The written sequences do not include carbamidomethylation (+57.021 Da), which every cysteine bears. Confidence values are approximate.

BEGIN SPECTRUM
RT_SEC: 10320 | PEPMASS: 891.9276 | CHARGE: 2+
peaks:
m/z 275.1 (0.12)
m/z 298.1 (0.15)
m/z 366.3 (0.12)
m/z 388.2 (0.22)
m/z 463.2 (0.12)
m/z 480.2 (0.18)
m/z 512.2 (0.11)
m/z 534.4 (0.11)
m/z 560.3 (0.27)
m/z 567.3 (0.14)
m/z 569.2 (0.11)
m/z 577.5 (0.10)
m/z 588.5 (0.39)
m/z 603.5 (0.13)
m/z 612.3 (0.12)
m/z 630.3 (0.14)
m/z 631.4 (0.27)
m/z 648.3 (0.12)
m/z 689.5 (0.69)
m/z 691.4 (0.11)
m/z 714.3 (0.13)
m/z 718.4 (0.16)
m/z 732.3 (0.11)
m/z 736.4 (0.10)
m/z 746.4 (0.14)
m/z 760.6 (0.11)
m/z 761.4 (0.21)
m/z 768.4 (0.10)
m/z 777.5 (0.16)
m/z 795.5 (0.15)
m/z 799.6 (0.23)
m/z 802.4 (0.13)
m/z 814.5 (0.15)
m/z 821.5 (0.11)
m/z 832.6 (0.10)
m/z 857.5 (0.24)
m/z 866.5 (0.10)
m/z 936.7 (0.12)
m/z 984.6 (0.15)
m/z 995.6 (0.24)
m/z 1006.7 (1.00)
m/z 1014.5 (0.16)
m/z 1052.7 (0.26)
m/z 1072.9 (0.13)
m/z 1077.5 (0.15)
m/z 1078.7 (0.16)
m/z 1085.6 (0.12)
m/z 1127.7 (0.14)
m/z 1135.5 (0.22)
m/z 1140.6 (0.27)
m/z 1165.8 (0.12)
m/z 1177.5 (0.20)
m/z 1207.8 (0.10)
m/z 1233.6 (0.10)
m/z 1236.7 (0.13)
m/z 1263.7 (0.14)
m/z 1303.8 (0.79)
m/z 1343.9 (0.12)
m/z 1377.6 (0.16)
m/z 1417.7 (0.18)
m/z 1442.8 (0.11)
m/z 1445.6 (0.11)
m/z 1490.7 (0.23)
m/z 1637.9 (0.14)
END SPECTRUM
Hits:
1) SYDNPAEMWTSLLQK (99%)
Chemical formula: C79H119N19O26S
Error: +6.3 ppm
Explained intensity: 49%
Neutral mass: 1781.841 Da
Peak assignments: 1006.7 = y8; 1303.8 = y11; 689.5 = y6; 588.5 = y5; 560.3 = b5-NH3; 631.4 = b6-NH3; 1490.7 = b13-H2O; 388.2 = y3; 1135.5 = y9; 1177.5 = b10-H2O; 480.2 = b4; 1417.7 = y12; 1377.6 = b12-H2O; 777.5 = b7; 1077.5 = b9-NH3; 630.3 = b6-H2O; 275.1 = y2; 648.3 = b6; 463.2 = b4-NH3; 366.3 = b3; 577.5 = b5

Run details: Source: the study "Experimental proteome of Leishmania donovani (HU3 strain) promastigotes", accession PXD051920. Species: Leishmania donovani. Sample details: strain: HU3; material: promastigote cells; time: mid-logarithmic growth phase; medium: RPMI with 10% fetal bovine serum and hemin. Enzyme used for proteolysis: trypsin. Data acquired on LTQ Orbitrap Velos. Fragments were measured at unit resolution, so match them within 0.5 m/z.